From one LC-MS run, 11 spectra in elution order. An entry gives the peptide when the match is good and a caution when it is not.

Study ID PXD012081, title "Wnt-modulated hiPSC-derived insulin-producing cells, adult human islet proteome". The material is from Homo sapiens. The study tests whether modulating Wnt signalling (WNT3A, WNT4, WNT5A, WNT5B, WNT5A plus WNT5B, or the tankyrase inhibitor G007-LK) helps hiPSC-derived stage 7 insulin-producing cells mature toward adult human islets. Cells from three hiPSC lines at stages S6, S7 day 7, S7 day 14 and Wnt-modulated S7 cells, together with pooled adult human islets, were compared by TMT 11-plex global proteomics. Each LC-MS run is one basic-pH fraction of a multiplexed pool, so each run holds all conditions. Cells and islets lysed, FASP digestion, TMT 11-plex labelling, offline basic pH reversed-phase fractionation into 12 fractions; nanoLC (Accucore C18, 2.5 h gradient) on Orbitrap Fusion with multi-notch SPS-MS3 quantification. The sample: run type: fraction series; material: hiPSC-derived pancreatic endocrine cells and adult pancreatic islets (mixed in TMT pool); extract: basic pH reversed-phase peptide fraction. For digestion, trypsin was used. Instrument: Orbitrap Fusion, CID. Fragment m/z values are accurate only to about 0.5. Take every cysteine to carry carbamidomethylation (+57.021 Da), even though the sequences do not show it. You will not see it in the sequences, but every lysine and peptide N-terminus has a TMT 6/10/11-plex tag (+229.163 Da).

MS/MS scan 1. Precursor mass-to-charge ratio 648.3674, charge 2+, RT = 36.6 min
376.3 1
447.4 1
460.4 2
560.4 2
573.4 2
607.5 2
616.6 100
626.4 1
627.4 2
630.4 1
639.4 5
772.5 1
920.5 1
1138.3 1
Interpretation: TEM[+15.9949]EIAK
Chance of being right: 0.90
Modifications: oxidation on M3
Elemental formula: C50[13C]8H100N10[15N]2O18S
Stretches of unproven order: T1-M3
Peaks accounted for: 376.3 [y1] | 447.4 [y2] | 560.4 [y3] | 607.5 [b3] | 639.4 [prec-H2O^2+] | 920.5 [b6]

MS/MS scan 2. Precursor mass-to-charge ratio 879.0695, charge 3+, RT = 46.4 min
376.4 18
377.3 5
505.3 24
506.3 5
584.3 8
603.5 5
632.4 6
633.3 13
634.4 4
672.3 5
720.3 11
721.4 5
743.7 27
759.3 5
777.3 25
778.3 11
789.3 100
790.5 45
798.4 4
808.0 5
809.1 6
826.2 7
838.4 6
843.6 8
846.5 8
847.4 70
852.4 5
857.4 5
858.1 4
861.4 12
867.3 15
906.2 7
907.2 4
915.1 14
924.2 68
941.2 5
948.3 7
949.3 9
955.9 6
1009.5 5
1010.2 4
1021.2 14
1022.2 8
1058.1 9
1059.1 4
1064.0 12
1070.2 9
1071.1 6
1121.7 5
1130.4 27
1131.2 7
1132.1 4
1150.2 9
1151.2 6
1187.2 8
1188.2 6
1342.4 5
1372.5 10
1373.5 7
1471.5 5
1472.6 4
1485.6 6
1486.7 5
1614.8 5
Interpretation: EDEGEPGDEGQLEDEGSQEK
Chance of being right: 0.99
Modifications: only the fixed ones
Elemental formula: C101[13C]8H169N25[15N]2O48
Stretches of unproven order: E1-E5, P6-G7, D8-Q11
Peaks accounted for: 376.4 [y1] | 377.3 [y1 M+1] | 505.3 [y2] | 506.3 [y2 M+1] | 633.3 [y3] | 634.4 [y3 M+1] | 720.3 [y4] | 721.4 [y4 M+1] | 743.7 [b12^2+] | 759.3 [y5-H2O] | 777.3 [y5] | 778.3 [y5 M+1] | 789.3 [b5 or y12^2+] | 808.0 [b13^2+] | 847.4 [y13^2+] | 906.2 [y6] | 907.2 [y6 M+1] | 924.2 [y15^2+] | 949.3 [b16-H2O^2+] | 1021.2 [y7] | 1022.2 [y7 M+1] | 1150.2 [y8] | 1151.2 [y8 M+1] | 1372.5 [b11] | 1373.5 [b11 M+1] | 1485.6 [b12] | 1486.7 [b12 M+1] | 1614.8 [b13]

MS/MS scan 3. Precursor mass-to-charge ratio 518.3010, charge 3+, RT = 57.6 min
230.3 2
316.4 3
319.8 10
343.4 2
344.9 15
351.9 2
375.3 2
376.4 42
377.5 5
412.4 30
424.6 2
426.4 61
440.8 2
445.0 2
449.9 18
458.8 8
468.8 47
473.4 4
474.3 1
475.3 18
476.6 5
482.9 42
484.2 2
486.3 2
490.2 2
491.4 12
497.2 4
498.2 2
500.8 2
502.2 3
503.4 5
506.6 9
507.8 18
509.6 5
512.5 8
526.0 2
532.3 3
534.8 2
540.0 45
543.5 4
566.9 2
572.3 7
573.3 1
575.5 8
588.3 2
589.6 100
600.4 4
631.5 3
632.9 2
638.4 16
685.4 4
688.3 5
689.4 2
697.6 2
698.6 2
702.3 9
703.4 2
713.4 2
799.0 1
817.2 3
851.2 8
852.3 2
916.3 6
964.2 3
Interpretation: THYGYINVK
Chance of being right: 0.99
Modifications: only the fixed ones
Elemental formula: C67[13C]8H115N15[15N]2O18
Stretches of unproven order: T1-H2
Peaks accounted for: 344.9 [b4^2+] | 351.9 [y4^2+] | 376.4 [y1] | 377.5 [y1 M+1] | 426.4 [b5^2+] | 475.3 [y2] | 482.9 [b6^2+] | 540.0 [b7^2+] | 543.5 [y7^2+] | 572.3 [y3-NH3] | 573.3 [y3-NH3 M+1] | 589.6 [b8^2+ or y3] | 631.5 [b3] | 688.3 [b4] | 689.4 [b4 M+1] | 702.3 [y4] | 703.4 [y4 M+1] | 851.2 [b5] | 852.3 [b5 M+1]

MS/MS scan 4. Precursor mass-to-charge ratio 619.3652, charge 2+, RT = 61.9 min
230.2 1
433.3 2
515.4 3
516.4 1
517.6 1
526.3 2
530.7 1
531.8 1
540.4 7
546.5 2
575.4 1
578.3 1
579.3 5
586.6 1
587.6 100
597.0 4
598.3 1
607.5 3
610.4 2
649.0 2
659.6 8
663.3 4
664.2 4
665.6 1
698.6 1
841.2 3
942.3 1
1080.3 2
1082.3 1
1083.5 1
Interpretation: SM[+15.9949]DLLGK
Chance of being right: 0.90
Modifications: oxidation on M2
Elemental formula: C48[13C]8H98N10[15N]2O16S
Stretches of unproven order: S1-D3, L4-K7
Peaks accounted for: 579.3 [b3] | 610.4 [prec-H2O^2+] | 659.6 [y4]

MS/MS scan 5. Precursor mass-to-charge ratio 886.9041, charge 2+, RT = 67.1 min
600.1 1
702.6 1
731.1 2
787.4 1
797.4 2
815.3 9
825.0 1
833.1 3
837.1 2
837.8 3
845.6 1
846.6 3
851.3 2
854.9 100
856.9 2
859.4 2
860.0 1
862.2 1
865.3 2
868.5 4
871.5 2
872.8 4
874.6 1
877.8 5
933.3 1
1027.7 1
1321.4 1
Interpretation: LQEMMATM[+15.9949]CQER
Chance of being right: 0.85
Competing matches: other [0.15]
Modifications: oxidation on M8
Elemental formula: C67[13C]4H122N19[15N]O24S4
Stretches of unproven order: L1-M4, M5-R12
Peaks accounted for: 731.1 [b4] | 877.8 [prec-H2O^2+]

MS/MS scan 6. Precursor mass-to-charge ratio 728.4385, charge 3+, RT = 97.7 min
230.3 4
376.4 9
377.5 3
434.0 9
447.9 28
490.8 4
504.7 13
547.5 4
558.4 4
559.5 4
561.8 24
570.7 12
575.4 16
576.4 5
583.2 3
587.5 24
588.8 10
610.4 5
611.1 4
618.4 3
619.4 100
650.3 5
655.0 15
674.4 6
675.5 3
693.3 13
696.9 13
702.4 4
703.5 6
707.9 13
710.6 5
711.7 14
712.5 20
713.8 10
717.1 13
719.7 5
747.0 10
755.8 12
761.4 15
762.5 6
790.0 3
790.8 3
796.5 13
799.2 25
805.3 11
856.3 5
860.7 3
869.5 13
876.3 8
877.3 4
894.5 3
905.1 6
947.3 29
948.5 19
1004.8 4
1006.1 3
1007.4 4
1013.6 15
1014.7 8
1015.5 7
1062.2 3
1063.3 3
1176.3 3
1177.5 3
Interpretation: KPPLLNNADSVQAK picked at isotope +1
Chance of being right: 0.80
Competing matches: other [0.20]
Peaks accounted for: 376.4 [y1] | 377.5 [y1 M+1] | 447.9 [b4^2+] | 504.7 [b5^2+] | 558.4 [y3-NH3] | 561.8 [b6^2+] | 575.4 [y3] | 576.4 [y3 M+1] | 587.5 [b1] | 618.4 [b7^2+] | 674.4 [y4] | 711.7 [b9^2+] | 761.4 [y5] | 762.5 [y5 M+1] | 876.3 [y6] | 877.3 [y6 M+1] | 894.5 [b4] | 947.3 [y7] | 948.5 [y7 M+1]

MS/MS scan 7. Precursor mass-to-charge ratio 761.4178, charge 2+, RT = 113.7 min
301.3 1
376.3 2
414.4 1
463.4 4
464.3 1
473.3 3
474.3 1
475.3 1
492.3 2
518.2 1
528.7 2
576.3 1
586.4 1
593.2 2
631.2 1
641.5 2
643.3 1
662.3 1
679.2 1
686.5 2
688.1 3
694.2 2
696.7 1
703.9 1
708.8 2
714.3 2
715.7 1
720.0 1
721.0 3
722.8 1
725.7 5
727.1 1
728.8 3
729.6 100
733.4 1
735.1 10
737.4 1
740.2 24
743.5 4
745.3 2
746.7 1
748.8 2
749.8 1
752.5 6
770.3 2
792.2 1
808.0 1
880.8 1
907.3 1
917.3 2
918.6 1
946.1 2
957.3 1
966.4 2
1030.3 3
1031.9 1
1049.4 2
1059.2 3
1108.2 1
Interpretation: ALNIEM[+15.9949]LPGYR
Chance of being right: 0.90
Modifications: oxidation on M6
Elemental formula: C65[13C]4H113N16[15N]O19S
Stretches of unproven order: A1-E5, M6-L7, P8-R11
Peaks accounted for: 492.3 [y4] | 770.3 [b5]

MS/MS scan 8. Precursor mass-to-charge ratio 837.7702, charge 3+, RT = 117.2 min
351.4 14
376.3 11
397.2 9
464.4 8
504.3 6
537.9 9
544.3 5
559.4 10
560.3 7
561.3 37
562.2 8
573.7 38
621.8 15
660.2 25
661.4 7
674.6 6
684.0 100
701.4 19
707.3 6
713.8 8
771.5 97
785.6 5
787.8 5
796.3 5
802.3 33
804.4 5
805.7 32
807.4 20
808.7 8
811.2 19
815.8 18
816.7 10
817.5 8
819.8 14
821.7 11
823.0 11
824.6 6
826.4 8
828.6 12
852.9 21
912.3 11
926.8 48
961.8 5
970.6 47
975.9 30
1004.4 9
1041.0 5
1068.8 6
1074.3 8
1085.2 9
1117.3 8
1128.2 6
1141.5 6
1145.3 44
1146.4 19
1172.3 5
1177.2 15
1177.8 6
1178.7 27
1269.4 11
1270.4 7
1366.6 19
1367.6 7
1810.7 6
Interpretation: AERDPEFAPPSDYFVGQK
Chance of being right: 0.99
Modifications: only the fixed ones
Elemental formula: C109[13C]8H173N25[15N]2O34
Stretches of unproven order: A1-D4, P5-E6, P10-S11
Peaks accounted for: 351.4 [b4^2+] | 376.3 [y1] | 464.4 [b6^2+] | 504.3 [y2] | 537.9 [b7^2+] | 544.3 [y3-NH3] | 561.3 [y3] | 562.2 [y3 M+1] | 573.7 [b8^2+] | 621.8 [b9^2+] | 660.2 [y4] | 684.0 [y10^2+] | 701.4 [b4] | 713.8 [b11^2+] | 771.5 [b12^2+] | 807.4 [y5] | 852.9 [b13^2+] | 926.8 [b14^2+] | 970.6 [y6] | 975.9 [b15^2+] | 1004.4 [b16^2+] | 1068.8 [b17^2+] | 1074.3 [b7] | 1145.3 [b8] | 1146.4 [b8 M+1] | 1269.4 [y9] | 1270.4 [y9 M+1] | 1366.6 [y10] | 1367.6 [y10 M+1] | 1810.7 [y14]

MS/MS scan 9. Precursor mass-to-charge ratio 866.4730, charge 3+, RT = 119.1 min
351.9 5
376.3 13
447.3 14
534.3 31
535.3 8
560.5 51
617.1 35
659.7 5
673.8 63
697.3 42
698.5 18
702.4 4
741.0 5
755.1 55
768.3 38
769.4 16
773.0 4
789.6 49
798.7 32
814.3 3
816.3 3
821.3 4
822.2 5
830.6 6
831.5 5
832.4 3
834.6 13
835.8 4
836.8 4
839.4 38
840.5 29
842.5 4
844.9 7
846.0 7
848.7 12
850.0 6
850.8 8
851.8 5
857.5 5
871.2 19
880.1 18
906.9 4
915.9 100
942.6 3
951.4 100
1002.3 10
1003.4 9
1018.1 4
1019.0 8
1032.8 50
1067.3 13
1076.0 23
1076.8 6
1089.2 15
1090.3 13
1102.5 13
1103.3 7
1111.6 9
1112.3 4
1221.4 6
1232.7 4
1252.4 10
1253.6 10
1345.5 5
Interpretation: KDSSQDLLYSYAAYSAK
Chance of being right: 0.99
Modifications: only the fixed ones
Elemental formula: C109[13C]12H188N23[15N]3O36
Stretches of unproven order: K1-D2, S3-D6
Peaks accounted for: 351.9 [b2^2+] | 376.3 [y1] | 447.3 [y2] | 534.3 [y3] | 535.3 [y3 M+1] | 560.5 [b6^2+] | 617.1 [b7^2+] | 673.8 [b8^2+] | 697.3 [y4] | 698.5 [y4 M+1] | 702.4 [b2] | 755.1 [b9^2+] | 768.3 [y5] | 769.4 [y5 M+1] | 789.6 [b3 or b10-H2O^2+] | 798.7 [b10^2+] | 839.4 [y6] | 871.2 [b11-H2O^2+] | 880.1 [b11^2+] | 915.9 [b12^2+] | 951.4 [b13^2+] | 1002.3 [y7] | 1032.8 [b14^2+] | 1067.3 [b15-H2O^2+] | 1076.0 [b15^2+] | 1102.5 [b6-NH3 or b16-H2O^2+] | 1111.6 [b16^2+] | 1232.7 [b7] | 1252.4 [y9]

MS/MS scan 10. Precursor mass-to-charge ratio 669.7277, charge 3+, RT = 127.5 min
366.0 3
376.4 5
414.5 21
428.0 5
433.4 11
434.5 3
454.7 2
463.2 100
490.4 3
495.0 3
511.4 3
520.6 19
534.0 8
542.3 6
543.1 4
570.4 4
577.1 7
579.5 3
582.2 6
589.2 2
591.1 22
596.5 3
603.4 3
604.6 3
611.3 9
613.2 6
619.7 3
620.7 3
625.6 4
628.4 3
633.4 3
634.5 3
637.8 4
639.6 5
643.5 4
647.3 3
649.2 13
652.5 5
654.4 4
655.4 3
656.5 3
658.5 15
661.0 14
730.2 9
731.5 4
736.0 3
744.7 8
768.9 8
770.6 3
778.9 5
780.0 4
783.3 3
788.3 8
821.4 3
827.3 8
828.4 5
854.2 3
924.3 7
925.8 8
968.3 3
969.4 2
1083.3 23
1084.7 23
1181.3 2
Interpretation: LLNVNANDPPPISGK
Chance of being right: 0.99
Modifications: only the fixed ones
Elemental formula: C84[13C]8H153N21[15N]2O26
Stretches of unproven order: L1-N5, P11-I12, G14-K15
Peaks accounted for: 414.5 [y6^2+] | 433.4 [y2] | 434.5 [y2 M+1] | 463.2 [y7^2+] | 520.6 [y8^2+] | 577.1 [y9^2+] | 591.1 [b9^2+] | 661.0 [y11-H2O^2+ or y11-NH3^2+] | 730.2 [y5] | 744.7 [b12^2+] | 783.3 [b5] | 788.3 [b13^2+] | 827.3 [y6] | 828.4 [y6 M+1] | 854.2 [b6] | 924.3 [y7] | 968.3 [b7] | 1083.3 [b8]

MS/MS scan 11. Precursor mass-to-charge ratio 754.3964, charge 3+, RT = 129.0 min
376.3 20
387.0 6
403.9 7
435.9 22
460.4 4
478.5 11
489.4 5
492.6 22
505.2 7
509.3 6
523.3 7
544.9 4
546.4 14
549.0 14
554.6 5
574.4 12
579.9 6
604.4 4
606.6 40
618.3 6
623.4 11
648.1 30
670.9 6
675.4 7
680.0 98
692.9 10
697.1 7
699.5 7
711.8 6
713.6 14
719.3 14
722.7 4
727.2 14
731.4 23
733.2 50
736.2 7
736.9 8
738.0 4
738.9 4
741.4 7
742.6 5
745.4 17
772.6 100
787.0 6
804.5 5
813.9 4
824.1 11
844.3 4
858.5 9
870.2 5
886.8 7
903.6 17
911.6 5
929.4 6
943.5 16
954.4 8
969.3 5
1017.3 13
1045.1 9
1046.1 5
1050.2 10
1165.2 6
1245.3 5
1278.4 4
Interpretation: AAVM[+15.9949]HDILDM[+15.9949]MPEGIK
Chance of being right: 0.95
Modifications: oxidation on M4 and oxidation on M10
Elemental formula: C92[13C]8H167N21[15N]2O29S3
Stretches of unproven order: A1-M4, H5-D6, L8-D9
Peaks accounted for: 376.3 [y1] | 435.9 [b6^2+] | 489.4 [y2] | 492.6 [b7^2+] | 546.4 [y3] | 549.0 [b8^2+ or y12^3+] | 574.4 [y8-H2O^2+] | 606.6 [b9^2+] | 618.3 [b4] | 670.9 [b10-H2O^2+] | 675.4 [y4] | 680.0 [b10^2+] | 772.6 [y5] | 858.5 [b13^2+] | 903.6 [y6] | 943.5 [b15^2+]